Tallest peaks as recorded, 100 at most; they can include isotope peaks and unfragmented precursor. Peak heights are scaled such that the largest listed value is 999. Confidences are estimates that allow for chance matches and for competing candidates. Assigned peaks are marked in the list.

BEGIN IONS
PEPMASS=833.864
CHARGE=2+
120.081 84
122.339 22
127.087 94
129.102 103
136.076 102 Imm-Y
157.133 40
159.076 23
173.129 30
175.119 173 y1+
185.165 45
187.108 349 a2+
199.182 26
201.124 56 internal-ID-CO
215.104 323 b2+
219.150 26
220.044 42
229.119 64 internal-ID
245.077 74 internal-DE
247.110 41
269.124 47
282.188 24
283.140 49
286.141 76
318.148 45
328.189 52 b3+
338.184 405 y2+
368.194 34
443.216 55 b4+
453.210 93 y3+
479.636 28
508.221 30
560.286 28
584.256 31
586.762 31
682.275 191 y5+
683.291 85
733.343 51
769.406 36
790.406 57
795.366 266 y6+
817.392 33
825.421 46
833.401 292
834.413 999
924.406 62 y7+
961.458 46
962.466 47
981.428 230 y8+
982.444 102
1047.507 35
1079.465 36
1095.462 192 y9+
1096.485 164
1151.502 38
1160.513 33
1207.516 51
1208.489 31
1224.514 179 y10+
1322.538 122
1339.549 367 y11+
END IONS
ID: DVIDENGEINDDYR (99%)
Mods: none
Monoisotopic mass: 1665.7118 Da
Share of listed intensity explained: 49%
Residues whose order the peaks leave open: D1-V2, N10-D11

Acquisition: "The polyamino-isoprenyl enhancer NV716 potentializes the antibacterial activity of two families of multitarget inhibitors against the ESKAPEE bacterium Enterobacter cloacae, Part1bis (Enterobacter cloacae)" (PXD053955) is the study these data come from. Sample source (organism): Enterobacter cloacae. Sample details: strain: ATCC 23355; material: cell lysate; extract: streptavidin enrichment of click-labelled proteins. enzyme=trypsin. Spectrometer: Q Exactive Plus. The peak lists were processed by MaxQuant, which moves fragments of known charge to their 1+ m/z.